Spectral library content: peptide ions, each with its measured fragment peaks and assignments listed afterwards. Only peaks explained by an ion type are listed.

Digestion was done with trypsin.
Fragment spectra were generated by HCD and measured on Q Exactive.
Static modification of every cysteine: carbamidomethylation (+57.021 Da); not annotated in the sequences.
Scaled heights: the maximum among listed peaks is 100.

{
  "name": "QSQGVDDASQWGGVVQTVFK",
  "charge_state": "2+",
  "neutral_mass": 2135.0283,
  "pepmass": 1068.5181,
  "ions": [[147.113, 15, "y1"], [201.123, 15, "int TV"], [294.181, 47, "y2"], [327.129, 20, "b3-NH3"], [384.151, 51, "b4-NH3"], [393.250, 16, "y3"], [483.220, 42, "b5-NH3"], [494.298, 36, "y4"], [622.357, 41, "y5"], [721.426, 43, "y6"], [784.305, 22, "b8-NH3"], [877.521, 22, "y8"], [934.536, 100, "y9"], [1059.518, 99, "parent-H2O²⁺"], [1120.615, 76, "y10"], [1231.642, 20, "y11-NH3"], [1248.673, 24, "y11"], [1335.704, 60, "y12"], [1406.743, 27, "y13"], [1521.768, 28, "y14"], [1636.799, 58, "y15"], [1792.884, 24, "y17"]]
}
Estimated confidence: 99%